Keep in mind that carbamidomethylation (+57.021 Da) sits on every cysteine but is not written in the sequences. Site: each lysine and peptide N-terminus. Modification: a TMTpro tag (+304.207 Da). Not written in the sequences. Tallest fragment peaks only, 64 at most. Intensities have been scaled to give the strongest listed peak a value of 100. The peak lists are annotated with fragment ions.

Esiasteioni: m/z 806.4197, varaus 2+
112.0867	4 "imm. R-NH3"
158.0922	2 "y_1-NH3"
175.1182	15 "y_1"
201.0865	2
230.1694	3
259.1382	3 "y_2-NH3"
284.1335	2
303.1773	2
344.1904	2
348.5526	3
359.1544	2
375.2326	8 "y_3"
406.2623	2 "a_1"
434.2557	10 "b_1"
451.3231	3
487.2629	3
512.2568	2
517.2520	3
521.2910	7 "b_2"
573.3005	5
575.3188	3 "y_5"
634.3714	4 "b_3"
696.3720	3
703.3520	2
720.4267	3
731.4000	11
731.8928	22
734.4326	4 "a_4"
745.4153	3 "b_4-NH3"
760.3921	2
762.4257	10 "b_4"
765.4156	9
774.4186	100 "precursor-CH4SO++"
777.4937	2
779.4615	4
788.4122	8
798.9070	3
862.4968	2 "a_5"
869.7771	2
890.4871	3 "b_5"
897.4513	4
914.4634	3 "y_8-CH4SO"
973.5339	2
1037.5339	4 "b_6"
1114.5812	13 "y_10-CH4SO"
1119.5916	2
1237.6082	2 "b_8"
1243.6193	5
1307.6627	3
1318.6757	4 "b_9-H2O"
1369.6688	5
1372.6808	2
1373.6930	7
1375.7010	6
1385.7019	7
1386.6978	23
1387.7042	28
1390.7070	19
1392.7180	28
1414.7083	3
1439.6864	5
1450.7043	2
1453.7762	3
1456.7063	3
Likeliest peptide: ESLQQM[+15.9949]AEVTR - 99%
Chemical formula: C60[13C]7H115N17[15N]2O24S; Theoretical neutral mass: 1610.8259 Da; Error: -0.6 ppm; Backbone bonds with an ion: 8 of 10; Protein match: Glucosidase 2 subunit beta (PRKCSH, P14314); Position in protein: 125-135; Protein's organism: Homo sapiens; Stretches of unproven order: A7-E8, V9-T10

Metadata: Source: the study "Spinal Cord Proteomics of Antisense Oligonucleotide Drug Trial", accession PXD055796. The biological source of the sample is Homo sapiens. Recorded for this sample: run type: fraction series; material: spinal cord tissue; extract: high-pH reversed-phase peptide fraction; fraction: 60. Digested with trypsin. Tandem mass spectra were obtained on Orbitrap Astral by means of HCD fragmentation.